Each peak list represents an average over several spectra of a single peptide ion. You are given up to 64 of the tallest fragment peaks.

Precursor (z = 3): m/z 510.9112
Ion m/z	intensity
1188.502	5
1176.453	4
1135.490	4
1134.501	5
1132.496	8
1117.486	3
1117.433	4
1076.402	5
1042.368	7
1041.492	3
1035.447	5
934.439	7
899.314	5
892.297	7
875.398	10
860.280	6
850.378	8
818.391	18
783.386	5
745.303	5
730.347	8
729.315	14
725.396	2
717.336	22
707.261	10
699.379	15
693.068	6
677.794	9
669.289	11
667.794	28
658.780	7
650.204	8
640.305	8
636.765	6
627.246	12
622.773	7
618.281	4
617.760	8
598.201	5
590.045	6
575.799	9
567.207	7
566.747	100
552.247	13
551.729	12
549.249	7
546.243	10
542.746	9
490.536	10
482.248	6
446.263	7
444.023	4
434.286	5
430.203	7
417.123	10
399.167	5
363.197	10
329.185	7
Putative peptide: PVTTPC[+57.0215]GHNFC[+57.0215]LK
Estimated confidence: firm, 99%
Modified residues: carbamidomethylation on C6 and carbamidomethylation on C11; Chemical formula: C66H103N19O19S2; Stretches of unproven order: N9-K13
Peak annotations: 566.747 = y9 2+ | 627.246 = b11-H2O 2+ | 658.780 = y11-H2O 2+ | 667.794 = y11 2+ | 717.336 = y12 2+ | 818.391 = y6 | 850.378 = b8 | 875.398 = y7 | 1035.447 = y8 | 1132.496 = y9

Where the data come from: The sample was prepared from Zea mays. For these spectra the fragmentation method was CID.